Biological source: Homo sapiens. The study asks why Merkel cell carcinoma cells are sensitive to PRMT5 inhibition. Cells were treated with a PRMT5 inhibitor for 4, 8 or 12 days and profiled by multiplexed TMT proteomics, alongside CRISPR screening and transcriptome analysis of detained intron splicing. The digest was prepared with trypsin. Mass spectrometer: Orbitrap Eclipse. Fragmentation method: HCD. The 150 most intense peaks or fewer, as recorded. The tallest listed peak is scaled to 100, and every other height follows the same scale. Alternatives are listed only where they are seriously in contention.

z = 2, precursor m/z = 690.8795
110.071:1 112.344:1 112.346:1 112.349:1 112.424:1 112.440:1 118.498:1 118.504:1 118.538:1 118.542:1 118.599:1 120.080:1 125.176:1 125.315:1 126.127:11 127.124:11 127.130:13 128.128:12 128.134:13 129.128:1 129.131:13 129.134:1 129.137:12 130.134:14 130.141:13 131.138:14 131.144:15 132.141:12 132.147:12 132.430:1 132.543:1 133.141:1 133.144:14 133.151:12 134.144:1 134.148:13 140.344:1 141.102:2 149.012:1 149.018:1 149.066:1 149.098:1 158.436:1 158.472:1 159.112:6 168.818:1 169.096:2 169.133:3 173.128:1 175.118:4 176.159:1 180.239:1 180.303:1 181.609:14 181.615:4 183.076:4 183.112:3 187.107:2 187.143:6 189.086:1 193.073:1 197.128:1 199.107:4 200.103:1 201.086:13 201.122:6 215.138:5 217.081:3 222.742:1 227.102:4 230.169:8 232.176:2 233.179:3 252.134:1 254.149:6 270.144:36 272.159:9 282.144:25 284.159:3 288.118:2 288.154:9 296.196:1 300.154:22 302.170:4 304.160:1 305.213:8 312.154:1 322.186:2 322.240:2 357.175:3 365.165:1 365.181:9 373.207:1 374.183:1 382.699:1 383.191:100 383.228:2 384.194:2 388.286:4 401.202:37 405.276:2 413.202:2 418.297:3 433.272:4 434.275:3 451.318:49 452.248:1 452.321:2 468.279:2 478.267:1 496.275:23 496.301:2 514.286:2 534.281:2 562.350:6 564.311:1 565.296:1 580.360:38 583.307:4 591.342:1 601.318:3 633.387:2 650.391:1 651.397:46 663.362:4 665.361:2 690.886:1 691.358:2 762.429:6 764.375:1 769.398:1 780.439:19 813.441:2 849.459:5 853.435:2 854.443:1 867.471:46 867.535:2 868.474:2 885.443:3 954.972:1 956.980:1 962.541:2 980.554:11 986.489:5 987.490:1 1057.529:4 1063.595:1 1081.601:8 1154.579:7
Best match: [+42.0106]-ASVTLSEAEK[+304.2071] [99%]
Molecular formula: C53[13C]7H102N12[15N]2O22; Calculated mass: 1379.7469 Da; Error: -1.8 ppm; Intensity explained: 81%; Backbone bonds with an ion: 8 of 9; Species: Homo sapiens; Stretches of unproven order: A1-S2
Peak assignments:
| m/z | ion |
|---|---|
| 126.127 | reporter |
| 127.124 | reporter |
| 127.130 | reporter |
| 128.128 | reporter |
| 128.134 | reporter |
| 129.128 | reporter |
| 129.131 | reporter |
| 129.134 | reporter |
| 129.137 | reporter |
| 130.134 | reporter |
| 130.141 | reporter |
| 131.138 | reporter |
| 131.144 | reporter |
| 132.141 | reporter |
| 132.147 | reporter |
| 133.141 | reporter |
| 133.144 | reporter |
| 133.151 | reporter |
| 134.144 | reporter |
| 134.148 | reporter |
| 159.112 | int SV-CO |
| 169.096 | int SV-H2O |
| 173.128 | int VT-CO |
| 183.076 | b2-H2O+ |
| 183.112 | int VT-H2O |
| 187.107 | int SV |
| 187.143 | int TL-CO |
| 189.086 | int SE-CO |
| 197.128 | int TL-H2O |
| 201.086 | b2+ |
| 201.122 | int VT |
| 215.138 | int TL |
| 217.081 | int SE |
| 270.144 | int SVT-H2O |
| 272.159 | a3+ |
| 282.144 | b3-H2O+ |
| 284.159 | int TLS-H2O |
| 288.118 | int SEA |
| 288.154 | int SVT |
| 300.154 | b3+ |
| 302.170 | int TLS |
| 305.213 | intact tag |
| 373.207 | a4+ |
| 383.191 | b4-H2O+ |
| 384.194 | b4-H2O+ M+1 |
| 401.202 | b4+ |
| 451.318 | y1+ |
| 452.321 | y1+ M+1 |
| 496.275 | b5-H2O+ |
| 514.286 | b5+ |
| 562.350 | y2-H2O+ |
| 580.360 | y2+ |
| 583.307 | b6-H2O+ |
| 601.318 | b6+ |
| 633.387 | y3-H2O+ |
| 651.397 | y3+ |
| 762.429 | y4-H2O+ |
| 780.439 | y4+ |
| 849.459 | y5-H2O+ |
| 867.471 | y5+ |
| 868.474 | y5+ M+1 |
| 962.541 | y6-H2O+ |
| 980.554 | y6+ |
| 1063.595 | y7-H2O+ |
| 1081.601 | y7+ |